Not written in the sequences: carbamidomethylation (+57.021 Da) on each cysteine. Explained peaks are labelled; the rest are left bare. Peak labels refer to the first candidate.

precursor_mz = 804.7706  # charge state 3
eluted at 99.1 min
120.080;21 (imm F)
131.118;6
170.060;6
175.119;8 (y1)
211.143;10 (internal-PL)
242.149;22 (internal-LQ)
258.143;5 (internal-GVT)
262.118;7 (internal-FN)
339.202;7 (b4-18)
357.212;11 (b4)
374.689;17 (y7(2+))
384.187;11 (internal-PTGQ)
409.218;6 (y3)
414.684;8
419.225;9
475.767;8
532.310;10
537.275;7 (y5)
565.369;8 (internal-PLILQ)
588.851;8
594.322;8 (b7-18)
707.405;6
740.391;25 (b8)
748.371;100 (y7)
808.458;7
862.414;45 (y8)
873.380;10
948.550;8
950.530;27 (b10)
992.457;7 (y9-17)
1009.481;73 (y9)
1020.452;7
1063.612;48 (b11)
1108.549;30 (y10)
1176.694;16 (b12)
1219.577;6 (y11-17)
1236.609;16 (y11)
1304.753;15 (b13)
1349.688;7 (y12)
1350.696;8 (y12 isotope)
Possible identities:
1. VGVTPTGQPLILQVFNPNGAAYR 99%
PTMs: none
Molecular formula: C110H174N30O31
Error: -2.6 ppm
Cleavages seen: 12 of 22
Cleavage: one end was not made by the enzyme

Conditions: Taxonomy: Nitrososphaera viennensis EN76. Digestion enzyme: trypsin. Fragmentation by HCD; spectra measured on Q Exactive HF.